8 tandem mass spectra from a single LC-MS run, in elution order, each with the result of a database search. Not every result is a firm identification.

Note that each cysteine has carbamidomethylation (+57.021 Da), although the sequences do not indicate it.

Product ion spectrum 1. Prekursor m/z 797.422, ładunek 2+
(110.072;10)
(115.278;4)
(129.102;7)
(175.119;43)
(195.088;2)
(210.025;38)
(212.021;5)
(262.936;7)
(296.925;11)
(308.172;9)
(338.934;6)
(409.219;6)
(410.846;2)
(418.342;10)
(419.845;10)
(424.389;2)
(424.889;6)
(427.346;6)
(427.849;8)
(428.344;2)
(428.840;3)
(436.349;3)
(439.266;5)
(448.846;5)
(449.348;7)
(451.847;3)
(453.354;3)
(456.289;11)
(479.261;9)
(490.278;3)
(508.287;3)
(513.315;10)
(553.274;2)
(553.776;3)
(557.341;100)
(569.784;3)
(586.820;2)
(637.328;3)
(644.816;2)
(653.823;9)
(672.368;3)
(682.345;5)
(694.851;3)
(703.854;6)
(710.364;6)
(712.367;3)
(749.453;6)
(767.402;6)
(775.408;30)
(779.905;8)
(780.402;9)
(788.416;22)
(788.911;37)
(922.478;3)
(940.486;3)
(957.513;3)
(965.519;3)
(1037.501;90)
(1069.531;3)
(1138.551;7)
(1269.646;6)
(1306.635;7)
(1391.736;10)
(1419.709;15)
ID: no reliable match

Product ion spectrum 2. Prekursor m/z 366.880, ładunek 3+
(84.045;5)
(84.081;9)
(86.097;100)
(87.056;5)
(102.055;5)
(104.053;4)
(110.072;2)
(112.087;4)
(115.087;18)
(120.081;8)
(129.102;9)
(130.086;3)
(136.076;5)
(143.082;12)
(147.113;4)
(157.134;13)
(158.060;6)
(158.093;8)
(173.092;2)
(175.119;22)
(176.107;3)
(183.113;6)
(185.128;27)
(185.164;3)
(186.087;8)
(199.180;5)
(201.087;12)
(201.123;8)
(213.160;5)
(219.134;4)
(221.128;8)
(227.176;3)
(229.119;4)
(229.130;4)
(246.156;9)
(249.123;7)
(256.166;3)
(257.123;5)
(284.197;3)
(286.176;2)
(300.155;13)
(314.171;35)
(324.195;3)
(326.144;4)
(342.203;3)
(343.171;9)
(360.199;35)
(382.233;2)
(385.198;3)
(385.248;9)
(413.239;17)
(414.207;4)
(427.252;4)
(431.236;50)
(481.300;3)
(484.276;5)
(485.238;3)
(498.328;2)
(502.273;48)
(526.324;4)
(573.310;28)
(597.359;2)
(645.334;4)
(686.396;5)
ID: not identified

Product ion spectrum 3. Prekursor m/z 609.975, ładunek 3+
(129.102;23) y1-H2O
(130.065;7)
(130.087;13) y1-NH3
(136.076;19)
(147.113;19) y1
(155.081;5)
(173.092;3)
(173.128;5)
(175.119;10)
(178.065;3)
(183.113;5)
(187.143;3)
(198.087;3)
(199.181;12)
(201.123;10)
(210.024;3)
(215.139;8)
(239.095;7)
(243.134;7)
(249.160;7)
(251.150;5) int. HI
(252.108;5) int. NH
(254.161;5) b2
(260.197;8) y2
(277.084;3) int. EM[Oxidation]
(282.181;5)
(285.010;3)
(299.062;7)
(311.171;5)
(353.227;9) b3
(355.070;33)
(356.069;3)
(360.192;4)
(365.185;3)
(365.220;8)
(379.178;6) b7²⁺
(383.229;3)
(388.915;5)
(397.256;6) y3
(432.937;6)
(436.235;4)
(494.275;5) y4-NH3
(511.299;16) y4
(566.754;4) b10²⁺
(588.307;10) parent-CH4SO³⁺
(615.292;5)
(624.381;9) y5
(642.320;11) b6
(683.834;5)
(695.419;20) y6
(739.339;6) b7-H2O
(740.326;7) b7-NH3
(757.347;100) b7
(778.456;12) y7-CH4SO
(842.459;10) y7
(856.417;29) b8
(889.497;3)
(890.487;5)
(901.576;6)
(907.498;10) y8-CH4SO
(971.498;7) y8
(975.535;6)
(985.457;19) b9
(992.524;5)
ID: RPVSSDDVEM[Oxidation]ALNHIK with an M+1 precursor [almost certain]

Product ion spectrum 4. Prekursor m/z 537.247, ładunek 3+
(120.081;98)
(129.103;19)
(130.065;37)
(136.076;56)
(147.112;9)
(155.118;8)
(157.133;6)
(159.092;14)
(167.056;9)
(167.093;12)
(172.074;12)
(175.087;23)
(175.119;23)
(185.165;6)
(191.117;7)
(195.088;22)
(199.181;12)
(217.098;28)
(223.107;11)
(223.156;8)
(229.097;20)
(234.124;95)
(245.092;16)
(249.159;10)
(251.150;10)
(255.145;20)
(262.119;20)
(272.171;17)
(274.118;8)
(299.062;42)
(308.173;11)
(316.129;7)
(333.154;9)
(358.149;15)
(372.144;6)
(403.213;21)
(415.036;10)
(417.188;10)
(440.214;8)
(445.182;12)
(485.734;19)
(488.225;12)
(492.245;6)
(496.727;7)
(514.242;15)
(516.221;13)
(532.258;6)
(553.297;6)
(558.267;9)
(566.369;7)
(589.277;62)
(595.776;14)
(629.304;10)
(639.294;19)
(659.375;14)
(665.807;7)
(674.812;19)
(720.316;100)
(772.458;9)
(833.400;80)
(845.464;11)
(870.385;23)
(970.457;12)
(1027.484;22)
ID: no reliable match

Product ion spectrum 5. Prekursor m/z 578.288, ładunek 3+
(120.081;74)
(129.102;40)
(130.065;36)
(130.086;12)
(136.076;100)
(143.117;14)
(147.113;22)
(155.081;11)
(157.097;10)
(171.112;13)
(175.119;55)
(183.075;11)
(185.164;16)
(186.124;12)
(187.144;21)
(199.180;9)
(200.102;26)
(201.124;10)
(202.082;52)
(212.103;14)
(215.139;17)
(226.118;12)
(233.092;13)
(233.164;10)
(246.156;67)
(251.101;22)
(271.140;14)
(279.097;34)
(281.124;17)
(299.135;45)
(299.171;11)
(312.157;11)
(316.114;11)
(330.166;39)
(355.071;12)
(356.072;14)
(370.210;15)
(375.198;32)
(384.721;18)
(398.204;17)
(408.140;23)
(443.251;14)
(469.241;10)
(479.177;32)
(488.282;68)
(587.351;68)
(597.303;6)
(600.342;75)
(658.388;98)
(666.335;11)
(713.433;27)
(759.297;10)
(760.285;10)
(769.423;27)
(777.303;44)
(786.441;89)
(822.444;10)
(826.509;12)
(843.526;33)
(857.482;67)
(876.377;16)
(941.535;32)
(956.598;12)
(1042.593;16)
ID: unidentified

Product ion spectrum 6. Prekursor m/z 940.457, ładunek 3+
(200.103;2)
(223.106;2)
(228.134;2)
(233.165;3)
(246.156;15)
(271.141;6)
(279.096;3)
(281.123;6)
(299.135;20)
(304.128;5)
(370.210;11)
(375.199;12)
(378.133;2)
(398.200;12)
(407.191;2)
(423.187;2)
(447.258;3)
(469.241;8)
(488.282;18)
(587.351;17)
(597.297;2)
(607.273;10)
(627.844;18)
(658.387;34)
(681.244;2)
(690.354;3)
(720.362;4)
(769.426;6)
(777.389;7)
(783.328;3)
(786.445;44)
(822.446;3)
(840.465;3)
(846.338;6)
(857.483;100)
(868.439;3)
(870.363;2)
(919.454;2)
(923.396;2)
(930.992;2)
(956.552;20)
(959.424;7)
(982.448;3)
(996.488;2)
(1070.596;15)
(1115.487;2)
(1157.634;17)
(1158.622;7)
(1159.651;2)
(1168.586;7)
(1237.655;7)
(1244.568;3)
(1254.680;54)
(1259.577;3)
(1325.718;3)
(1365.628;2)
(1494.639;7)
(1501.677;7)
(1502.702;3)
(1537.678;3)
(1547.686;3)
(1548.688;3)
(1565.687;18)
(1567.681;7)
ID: unknown

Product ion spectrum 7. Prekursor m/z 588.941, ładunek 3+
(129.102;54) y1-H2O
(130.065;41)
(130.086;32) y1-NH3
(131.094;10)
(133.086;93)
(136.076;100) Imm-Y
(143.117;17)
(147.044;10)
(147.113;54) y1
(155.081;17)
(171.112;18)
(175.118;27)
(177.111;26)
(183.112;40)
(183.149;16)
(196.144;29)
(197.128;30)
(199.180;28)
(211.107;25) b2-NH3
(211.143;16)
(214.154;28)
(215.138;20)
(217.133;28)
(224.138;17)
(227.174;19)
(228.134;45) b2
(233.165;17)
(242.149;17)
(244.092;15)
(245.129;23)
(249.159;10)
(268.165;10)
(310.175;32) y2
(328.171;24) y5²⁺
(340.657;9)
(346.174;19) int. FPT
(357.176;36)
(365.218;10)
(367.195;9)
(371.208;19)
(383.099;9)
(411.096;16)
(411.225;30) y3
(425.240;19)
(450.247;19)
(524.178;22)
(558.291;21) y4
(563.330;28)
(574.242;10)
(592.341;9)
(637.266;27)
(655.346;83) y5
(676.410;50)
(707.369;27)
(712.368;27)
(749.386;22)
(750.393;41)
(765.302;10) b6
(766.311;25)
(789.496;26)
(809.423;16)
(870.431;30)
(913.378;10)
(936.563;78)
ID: LNELLEFPTPFTYK, carrying an iron(III) ion in place of three protons (+52.911 Da) at an undetermined site [highly likely]

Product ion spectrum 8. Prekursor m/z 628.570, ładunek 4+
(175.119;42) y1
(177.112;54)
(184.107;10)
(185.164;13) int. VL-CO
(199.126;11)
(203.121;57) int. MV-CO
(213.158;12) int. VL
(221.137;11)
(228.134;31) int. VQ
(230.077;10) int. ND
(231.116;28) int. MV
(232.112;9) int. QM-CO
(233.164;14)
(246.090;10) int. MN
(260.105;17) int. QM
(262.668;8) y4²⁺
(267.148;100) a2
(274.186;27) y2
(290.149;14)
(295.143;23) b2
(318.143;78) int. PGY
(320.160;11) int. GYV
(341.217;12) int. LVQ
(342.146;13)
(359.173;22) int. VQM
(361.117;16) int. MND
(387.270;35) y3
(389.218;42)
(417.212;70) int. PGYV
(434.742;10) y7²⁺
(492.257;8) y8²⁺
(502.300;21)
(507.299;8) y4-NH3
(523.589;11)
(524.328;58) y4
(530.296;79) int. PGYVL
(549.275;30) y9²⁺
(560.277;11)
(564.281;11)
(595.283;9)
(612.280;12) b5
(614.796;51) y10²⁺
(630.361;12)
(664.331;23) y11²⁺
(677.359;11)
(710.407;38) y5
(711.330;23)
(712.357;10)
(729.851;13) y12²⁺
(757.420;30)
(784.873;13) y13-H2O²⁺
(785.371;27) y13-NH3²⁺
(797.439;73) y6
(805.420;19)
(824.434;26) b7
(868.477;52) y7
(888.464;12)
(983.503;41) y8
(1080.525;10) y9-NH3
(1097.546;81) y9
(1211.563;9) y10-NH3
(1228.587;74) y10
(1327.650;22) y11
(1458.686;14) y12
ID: FFPGYVLVQMVMNDASWHLVR with an M+2 precursor [almost certain]

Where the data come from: Digestion enzyme: trypsin. Fragmentation type: HCD.